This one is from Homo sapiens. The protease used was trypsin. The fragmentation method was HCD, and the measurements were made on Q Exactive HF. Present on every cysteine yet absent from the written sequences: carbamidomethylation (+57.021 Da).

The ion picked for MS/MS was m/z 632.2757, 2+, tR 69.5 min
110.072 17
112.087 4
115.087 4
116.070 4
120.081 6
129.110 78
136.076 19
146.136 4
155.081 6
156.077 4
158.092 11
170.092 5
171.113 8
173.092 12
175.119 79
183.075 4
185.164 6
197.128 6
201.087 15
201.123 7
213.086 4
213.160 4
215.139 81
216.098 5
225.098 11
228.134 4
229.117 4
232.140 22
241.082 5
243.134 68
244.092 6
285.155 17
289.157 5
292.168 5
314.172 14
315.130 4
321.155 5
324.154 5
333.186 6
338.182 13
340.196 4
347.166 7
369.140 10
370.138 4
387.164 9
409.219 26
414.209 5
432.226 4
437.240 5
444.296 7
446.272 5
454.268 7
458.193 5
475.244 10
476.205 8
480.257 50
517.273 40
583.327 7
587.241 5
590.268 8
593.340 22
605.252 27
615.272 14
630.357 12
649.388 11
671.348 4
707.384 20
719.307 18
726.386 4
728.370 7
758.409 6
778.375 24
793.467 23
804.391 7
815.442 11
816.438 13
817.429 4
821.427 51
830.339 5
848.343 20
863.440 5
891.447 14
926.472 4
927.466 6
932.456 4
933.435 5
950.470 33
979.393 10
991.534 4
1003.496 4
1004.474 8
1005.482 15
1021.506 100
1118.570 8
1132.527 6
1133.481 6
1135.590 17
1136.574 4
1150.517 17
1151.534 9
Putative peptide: LGNMEEDNWR
Confidence in the match: 90%
Calculated monoisotopic mass: 1262.5350 Da
Error: +1.5 ppm
Share of listed intensity explained: 12%
Cleavages seen: 6 of 9
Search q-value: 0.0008
Protein match: Succinate dehydrogenase [ubiquinone] flavoprotein subunit, mitochondrial (SDHA, P31040)
Position in protein: 111-120
Species: Homo sapiens
Measured neutral mass: 1262.537 Da
Termini: one end was not made by the enzyme
Order not shown by the fragments: L1-G2, M4-E5, N8-W9
Ion assignments:
175.119: y(1)
719.307: y(5)
285.155: b(3)
158.092: y(1)-NH3
475.244: y(3)
979.393: y(7)
590.268: y(4)
171.113: b(2)
830.339: y(6)-H2O
112.087: R-NH3 immonium